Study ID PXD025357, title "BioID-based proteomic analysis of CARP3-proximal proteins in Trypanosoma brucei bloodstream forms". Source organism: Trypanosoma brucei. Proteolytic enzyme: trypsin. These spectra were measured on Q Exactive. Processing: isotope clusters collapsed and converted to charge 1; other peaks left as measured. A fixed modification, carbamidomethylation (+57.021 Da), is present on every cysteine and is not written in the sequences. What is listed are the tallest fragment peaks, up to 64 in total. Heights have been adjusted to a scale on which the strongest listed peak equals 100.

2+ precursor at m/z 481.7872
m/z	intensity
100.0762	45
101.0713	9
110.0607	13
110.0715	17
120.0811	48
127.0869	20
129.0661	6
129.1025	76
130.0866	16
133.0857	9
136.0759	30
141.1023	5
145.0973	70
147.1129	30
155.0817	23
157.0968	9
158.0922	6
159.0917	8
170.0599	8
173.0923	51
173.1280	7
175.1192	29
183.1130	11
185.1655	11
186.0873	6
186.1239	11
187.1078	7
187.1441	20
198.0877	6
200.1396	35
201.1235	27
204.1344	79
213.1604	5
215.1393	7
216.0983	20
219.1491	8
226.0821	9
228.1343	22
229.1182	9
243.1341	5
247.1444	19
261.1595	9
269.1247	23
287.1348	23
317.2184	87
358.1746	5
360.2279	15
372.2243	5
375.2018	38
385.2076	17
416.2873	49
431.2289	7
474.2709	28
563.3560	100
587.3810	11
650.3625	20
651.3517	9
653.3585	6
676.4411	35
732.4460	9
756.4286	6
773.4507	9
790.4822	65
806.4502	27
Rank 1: ATNIFVIGK
Probability correct: 99%
Modifications: none | Calculated monoisotopic mass: 961.5597 Da | Share of listed intensity explained: 70% | Bond coverage: 7 of 8
Ion assignments:
Imm-F 120.0811
y1-H2O 129.1025
y1-NH3 130.0866
a2 145.0973
y1 147.1129
b2-H2O 155.0817
b2 173.0923
internal VI-CO 185.1655
y2-H2O 186.1239
y2-NH3 187.1078
internal TN-H2O 198.0877
internal NI-CO 200.1396
y2 204.1344
internal VI 213.1604
internal TN 216.0983
internal FV-CO 219.1491
internal NI 228.1343
internal FV 247.1444
internal IF 261.1595
b3-H2O 269.1247
b3 287.1348
y3 317.2184
internal IFV 360.2279
internal NIF 375.2018
y4 416.2873
internal NIFV 474.2709
y5 563.3560
y6 676.4411
y7-NH3 773.4507
y7 790.4822